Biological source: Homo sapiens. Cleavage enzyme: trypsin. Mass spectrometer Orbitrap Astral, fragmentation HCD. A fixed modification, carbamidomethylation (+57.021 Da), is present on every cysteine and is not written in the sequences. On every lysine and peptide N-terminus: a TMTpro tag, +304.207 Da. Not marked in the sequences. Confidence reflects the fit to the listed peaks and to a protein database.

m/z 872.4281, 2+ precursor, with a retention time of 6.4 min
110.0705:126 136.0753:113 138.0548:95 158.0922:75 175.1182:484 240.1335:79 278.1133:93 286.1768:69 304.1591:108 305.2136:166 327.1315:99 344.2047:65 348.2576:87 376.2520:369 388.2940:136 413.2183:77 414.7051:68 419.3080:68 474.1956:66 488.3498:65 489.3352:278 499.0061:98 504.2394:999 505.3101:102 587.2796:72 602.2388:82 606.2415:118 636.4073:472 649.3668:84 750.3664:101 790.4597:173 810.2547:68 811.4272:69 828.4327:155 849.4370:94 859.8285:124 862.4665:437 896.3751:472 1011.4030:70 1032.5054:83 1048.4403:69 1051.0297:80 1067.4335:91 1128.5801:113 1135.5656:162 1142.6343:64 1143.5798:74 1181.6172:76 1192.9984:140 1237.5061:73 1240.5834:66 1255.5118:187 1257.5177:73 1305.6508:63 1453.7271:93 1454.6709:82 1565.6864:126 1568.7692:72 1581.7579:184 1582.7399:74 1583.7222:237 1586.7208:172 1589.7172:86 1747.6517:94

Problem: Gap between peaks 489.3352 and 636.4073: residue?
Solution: Gap of 147.0721 observed, consistent with residue mass 147.0684 for phenylalanine (F).

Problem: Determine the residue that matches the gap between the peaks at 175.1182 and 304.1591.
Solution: Spacing 129.0409 -> glutamate (E), residue mass 129.0426.

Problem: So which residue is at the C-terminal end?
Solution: Arginine, i.e. R.

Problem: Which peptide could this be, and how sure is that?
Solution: AIFPDNYDAEER
Confidence: 99%
Also possible: none close

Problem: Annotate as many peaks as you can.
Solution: 504.2394 is y4, 175.1182 is y1, 896.3751 is y7, 636.4073 is b3, 376.2520 is b1, 489.3352 is b2, 1255.5118 is y10, 305.2136 is tag ion, 136.0753 is immonium Y, 304.1591 is y2, 327.1315 is internal PDN, 278.1133 is internal NY, 348.2576 is a1, 602.2388 is y5-NH3, 158.0922 is y1-NH3, 1237.5061 is y10-H2O, 1011.4030 is y8, 474.1956 is internal FPDN

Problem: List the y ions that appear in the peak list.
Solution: y1, y2, y4, y7, y8 and y10.

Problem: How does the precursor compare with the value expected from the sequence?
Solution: theoretical_mz=872.4291; error=-1.1 ppm.